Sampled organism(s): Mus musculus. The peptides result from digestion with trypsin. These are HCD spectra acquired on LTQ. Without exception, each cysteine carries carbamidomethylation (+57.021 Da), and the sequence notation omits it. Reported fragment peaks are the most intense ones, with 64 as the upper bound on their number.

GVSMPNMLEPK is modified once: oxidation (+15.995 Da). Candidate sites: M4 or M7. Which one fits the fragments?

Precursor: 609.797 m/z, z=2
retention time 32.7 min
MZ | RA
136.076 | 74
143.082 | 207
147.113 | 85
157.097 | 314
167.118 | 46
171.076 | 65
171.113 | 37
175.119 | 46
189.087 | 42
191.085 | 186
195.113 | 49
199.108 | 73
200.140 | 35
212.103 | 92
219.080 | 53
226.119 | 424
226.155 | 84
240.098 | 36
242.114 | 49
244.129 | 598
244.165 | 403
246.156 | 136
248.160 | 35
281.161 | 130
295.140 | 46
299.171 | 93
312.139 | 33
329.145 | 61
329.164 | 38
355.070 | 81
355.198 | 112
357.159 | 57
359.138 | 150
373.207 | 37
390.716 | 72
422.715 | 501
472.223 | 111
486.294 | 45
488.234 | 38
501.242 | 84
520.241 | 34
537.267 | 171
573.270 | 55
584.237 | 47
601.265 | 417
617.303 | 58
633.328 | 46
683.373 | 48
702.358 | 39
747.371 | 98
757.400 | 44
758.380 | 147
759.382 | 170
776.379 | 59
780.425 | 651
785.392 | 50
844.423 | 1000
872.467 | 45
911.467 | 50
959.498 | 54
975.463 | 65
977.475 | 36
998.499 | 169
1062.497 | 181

The site is M7, that is, GVSMPNM[Oxidation]LEPK. y7^2+ at 422.715, b5 at 472.223 and y7 at 844.423 will fit M7 but will not fit M4.

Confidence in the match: 0.99
Labelled peaks: y1 at 147.11, y2 at 244.17, y3 at 373.21, y4 at 486.29, y5 at 633.33, y6 at 747.37, y7 at 844.42, y7^2+ at 422.72, y8 at 975.46, y8^2+ at 488.23, y9 at 1062.50, b2 at 157.10, b3 at 244.13, b5 at 472.22, y2-H2O at 226.16, y3-H2O at 355.20, y6-CH4SO at 683.37, y7-CH4SO at 780.43, y7-CH4SO^2+ at 390.72, y8-CH4SO at 911.47, y9-CH4SO at 998.50, b3-H2O at 226.12, b4-H2O at 357.16, int. SM-CO at 191.09, int. PN at 212.10, int. SM at 219.08, int. PNM[Oxidation] at 359.14, int. PNM[Oxidation]LE at 601.27